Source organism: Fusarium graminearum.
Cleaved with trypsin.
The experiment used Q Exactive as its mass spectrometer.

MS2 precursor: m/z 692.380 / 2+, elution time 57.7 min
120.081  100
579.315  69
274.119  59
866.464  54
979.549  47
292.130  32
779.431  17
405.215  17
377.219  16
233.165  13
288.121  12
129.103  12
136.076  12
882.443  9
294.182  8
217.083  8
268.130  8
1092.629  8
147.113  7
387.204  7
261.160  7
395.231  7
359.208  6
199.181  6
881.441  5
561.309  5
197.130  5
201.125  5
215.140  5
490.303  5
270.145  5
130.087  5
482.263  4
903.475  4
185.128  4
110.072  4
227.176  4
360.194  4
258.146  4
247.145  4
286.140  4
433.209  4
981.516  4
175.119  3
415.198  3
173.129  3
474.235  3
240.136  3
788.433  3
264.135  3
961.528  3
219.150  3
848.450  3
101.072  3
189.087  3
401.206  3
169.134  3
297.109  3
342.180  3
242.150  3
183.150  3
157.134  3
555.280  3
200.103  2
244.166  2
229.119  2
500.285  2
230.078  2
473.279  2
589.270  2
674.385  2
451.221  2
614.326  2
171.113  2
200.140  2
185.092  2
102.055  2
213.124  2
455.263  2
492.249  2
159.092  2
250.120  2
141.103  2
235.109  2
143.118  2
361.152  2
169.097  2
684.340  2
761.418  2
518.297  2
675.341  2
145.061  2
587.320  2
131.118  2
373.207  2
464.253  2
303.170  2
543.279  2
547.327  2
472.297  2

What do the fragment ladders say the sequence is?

Charge 2+ and m/z 692.380 put the neutral mass of the precursor at 1382.745 Da.

y-ion series, C-terminus onward, starting at 19.018 (water plus a proton):
y1 147.113: +128.095 = K
y2 294.182: +147.069 = F
y3 395.231: +101.049 = T
y4 482.263: +87.032 = S
y5 579.315: +97.052 = P
y7 779.431: +200.116 = a gap that may be L/I + S, or T + V (this step gives no order)
y8 866.464: +87.033 = S
y9 979.549: +113.085 = L/I
y10 1092.629: +113.080 = L/I
From the final y ion to the full peptide (MH+): 291.12 = a gap that may be Q + Y (this step gives no order)

b series, read from the N-terminus, beginning at a proton (1.007):
b2 145.061: +144.054 = a gap that may be G + S (this step gives no order)
b3 292.130: +147.069 = F
b4 405.215: +113.085 = L/I
b5 518.297: +113.082 = L/I

Together the steps give <144.054>FLLS<200.116>PSTFK, with each open stretch written as its mass. I and L are not distinguished.

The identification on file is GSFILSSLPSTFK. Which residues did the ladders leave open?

144.054: GS, 144.053 by calculation
200.116: SL, 200.116 by calculation
Its calculated mass is 1382.745 Da, and the precursor gives 1382.745.

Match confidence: 99%
Assignments: [(120.081, "immonium F"), (129.103, "y_1-H2O"), (130.087, "y_1-NH3"), (145.061, "b_2"), (147.113, "y_1"), (173.129, "int(LS-CO)"), (185.092, "int(PS)"), (189.087, "int(ST)"), (199.181, "int(IL-CO)"), (201.125, "int(LS)"), (227.176, "int(IL)"), (233.165, "int(FI-CO)"), (235.109, "int(SF)"), (261.160, "int(FI)"), (264.135, "a_3"), (268.130, "int(PST-H2O)"), (274.119, "b_3-H2O"), (286.140, "int(PST)"), (292.130, "b_3"), (294.182, "y_2"), (377.219, "y_3-H2O"), (387.204, "b_4-H2O"), (395.231, "y_3"), (405.215, "b_4"), (433.209, "int(PSTF)"), (464.253, "y_4-H2O"), (482.263, "y_4"), (490.303, "a_5"), (500.285, "b_5-H2O"), (518.297, "b_5"), (561.309, "y_5-H2O"), (579.315, "y_5"), (587.320, "b_6-H2O"), (674.385, "y_6-H2O"), (761.418, "y_7-H2O"), (779.431, "y_7"), (848.450, "y_8-H2O"), (866.464, "y_8"), (979.549, "y_9"), (1092.629, "y_10")]